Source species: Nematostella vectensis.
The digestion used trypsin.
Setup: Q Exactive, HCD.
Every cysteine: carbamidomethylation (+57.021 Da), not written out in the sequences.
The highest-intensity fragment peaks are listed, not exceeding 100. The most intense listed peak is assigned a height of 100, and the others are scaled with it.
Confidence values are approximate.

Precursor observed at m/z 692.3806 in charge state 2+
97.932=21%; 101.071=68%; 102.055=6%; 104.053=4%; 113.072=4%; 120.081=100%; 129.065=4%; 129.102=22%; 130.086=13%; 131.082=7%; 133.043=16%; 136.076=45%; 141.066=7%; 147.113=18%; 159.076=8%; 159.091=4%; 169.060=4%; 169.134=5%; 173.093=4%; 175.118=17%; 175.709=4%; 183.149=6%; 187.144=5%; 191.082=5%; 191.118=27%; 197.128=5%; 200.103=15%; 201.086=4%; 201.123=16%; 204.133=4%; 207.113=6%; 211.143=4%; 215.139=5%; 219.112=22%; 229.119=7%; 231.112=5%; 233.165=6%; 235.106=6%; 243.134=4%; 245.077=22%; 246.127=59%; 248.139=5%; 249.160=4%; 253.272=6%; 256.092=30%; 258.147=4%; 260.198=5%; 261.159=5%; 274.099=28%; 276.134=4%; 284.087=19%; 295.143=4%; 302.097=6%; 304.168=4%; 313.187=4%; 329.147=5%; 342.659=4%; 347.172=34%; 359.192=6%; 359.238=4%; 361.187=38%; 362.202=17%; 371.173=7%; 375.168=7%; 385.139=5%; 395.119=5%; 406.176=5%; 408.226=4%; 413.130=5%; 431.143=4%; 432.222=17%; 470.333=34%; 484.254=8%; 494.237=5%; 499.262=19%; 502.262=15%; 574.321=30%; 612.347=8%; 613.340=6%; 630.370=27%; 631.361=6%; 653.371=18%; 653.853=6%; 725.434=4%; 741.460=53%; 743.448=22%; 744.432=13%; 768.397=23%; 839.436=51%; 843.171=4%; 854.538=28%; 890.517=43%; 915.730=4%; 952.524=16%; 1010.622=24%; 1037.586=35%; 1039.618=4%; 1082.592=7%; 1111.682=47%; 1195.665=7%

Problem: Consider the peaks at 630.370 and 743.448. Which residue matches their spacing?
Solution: Peak-to-peak difference 113.078; matches leucine or isoleucine (L/I), residue mass 113.084.

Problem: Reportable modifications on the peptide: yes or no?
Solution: No.

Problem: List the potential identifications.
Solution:
1. FAQFFICPLLK, probability 0.99

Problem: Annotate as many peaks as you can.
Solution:
147.11 → y1
260.20 → y2
470.33 → y4
630.37 → y5
743.45 → y6
890.52 → y7
1037.59 → y8
219.11 → b2
347.17 → b3
494.24 → b4
129.10 → y1-H2O
130.09 → y1-NH3
613.34 → y5-NH3
191.12 → a2
371.17 → internal ICP
408.23 → internal FFI
101.07 → immonium Q
120.08 → immonium F
133.04 → immonium C(cam)
Likely co-fragmented peptide: EGDEIADFFAIR/2 at m/z 691.83, with y1 175.12, b3 302.10, y3 359.24, b4 431.14, y7 839.44, y8 952.52